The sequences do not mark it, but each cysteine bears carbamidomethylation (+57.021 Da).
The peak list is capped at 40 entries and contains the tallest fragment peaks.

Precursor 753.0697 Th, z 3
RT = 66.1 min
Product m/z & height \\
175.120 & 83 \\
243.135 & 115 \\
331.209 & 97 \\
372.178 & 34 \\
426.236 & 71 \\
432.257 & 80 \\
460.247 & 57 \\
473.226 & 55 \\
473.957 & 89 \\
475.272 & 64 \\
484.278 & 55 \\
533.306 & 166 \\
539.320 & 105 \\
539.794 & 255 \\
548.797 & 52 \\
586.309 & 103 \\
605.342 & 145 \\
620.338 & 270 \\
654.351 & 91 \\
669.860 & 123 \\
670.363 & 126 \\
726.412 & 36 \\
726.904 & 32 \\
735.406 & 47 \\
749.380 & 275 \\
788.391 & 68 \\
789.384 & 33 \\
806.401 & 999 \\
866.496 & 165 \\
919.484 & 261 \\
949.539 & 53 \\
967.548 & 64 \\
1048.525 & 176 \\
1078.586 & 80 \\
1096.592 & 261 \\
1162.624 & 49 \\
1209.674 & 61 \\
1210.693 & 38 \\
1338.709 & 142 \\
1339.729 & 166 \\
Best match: PSLQIDVLTELELGESTTGVR
Reliability: confident, 99%
PTMs: none | Calculated mass: 2256.1849 Da | Precursor error: +1.0 ppm | Matched intensity: 74% | Cleavages seen: 15 of 20 | Protein: Protein kinase C-binding protein NELL2 (NELL2, Q99435) | Neutral mass: 2256.187 Da | Order not fixed by the main ion series: P1-Q4, V7-L8, G19-V20
Assignments:
| m/z | ion |
|---|---|
| 175.12 | y1+ |
| 331.21 | y3+ |
| 432.26 | y4+ |
| 533.31 | y5+ |
| 620.34 | y6+ |
| 749.38 | y7+ |
| 806.40 | y8+ |
| 919.48 | y9+ |
| 460.25 | y9++ |
| 1048.53 | y10+ |
| 426.24 | b4+ |
| 539.32 | b5+ |
| 654.35 | b6+ |
| 866.50 | b8+ |
| 967.55 | b9+ |
| 1096.59 | b10+ |
| 1209.67 | b11+ |
| 1338.71 | b12+ |
| 788.39 | y8-H2O+ |
| 735.41 | b7-H2O+ |
| 949.54 | b9-H2O+ |
| 1078.59 | b10-H2O+ |
| 243.14 | internal-EL |
| 372.18 | internal-ELE |
| 473.23 | internal-TELE |

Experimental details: Source species: Homo sapiens. Ion dissociation was performed by HCD.